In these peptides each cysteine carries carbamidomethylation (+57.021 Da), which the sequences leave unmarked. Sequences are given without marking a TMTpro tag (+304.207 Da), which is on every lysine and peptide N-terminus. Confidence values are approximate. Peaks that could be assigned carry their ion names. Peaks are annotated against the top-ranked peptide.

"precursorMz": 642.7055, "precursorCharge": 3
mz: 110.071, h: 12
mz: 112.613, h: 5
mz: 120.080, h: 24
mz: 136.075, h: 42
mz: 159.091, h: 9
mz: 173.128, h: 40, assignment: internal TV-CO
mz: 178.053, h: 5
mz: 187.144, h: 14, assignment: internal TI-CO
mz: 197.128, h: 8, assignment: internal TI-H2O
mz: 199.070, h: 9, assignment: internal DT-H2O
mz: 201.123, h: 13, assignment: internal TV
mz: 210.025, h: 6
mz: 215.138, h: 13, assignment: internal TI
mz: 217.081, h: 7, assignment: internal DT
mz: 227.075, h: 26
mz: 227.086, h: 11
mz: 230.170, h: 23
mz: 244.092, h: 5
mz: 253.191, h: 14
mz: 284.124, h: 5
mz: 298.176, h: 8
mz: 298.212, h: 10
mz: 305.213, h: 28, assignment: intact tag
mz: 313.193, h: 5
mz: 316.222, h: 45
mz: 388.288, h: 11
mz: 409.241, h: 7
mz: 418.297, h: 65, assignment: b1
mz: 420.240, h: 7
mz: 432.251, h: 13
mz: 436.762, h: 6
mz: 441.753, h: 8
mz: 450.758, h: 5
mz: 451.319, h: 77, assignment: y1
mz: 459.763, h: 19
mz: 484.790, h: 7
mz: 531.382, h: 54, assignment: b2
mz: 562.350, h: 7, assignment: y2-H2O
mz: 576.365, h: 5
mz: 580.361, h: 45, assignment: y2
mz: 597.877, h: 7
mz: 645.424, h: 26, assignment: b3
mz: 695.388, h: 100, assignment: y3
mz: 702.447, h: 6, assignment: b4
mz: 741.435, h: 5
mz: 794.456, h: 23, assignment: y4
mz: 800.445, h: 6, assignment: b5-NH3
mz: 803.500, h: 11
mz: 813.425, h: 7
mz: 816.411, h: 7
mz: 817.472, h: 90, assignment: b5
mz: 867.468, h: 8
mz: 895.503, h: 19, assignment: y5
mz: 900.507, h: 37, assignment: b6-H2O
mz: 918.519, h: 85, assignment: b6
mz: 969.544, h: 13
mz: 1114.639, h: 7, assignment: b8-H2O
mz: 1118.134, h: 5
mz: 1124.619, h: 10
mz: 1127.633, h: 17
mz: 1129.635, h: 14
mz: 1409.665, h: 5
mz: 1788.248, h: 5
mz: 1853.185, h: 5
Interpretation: LLNGDTITVDEK
Conf.: almost certain
Runners-up: none
Modified residues: only the fixed ones | Formula: C72[13C]14H146N16[15N]4O28 | Share of listed intensity explained: 63% | Cleavages seen: 11 of 11 | Neutral mass: 1925.095 Da | Order not shown by the fragments: none

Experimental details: Enzyme used for proteolysis: trypsin. The spectra were recorded on Orbitrap Exploris 480. Peaks come from MaxQuant's processed lists, in which most multiply charged fragments are given as 1+.